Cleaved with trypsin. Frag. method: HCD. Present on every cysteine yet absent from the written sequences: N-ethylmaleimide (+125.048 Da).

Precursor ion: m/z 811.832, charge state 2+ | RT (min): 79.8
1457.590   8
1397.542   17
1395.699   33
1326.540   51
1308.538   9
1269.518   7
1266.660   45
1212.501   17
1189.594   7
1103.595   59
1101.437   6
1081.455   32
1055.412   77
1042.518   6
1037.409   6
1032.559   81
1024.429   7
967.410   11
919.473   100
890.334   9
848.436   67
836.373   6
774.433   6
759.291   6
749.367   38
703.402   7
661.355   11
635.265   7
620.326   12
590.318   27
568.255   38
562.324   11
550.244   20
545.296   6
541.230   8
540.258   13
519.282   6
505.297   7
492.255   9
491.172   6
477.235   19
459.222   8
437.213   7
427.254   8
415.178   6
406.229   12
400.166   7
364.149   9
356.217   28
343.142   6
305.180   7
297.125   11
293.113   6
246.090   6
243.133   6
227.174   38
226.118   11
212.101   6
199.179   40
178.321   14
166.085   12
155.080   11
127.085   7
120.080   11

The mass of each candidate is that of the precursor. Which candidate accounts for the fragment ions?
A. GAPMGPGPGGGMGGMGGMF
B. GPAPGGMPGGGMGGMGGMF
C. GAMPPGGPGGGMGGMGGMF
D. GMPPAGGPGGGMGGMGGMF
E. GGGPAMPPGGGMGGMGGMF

Answer: B (GPAPGGMPGGGMGGMGGMF).

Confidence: 98%
Assigned peaks:
* 1055.412 = y12
* 1326.540 = b17
* 568.255 = b7
* 1081.455 = b14
* 550.244 = b7-H2O
* 1212.501 = b15
* 1397.542 = y16
* 540.258 = a7
* 166.085 = y1
* 120.080 = immonium F
* 226.118 = b3
* 155.080 = b2
* 967.410 = b12
* 297.125 = y2
* 1308.538 = b17-H2O
* 1457.590 = b18
* 1024.429 = b13
* 127.085 = a2
* 437.213 = b6
* 1269.518 = b16
* 400.166 = int(PGGGM)
* 836.373 = b11
* 212.101 = int(PGG)
* 343.142 = int(PGGM)
* 246.090 = int(GGM)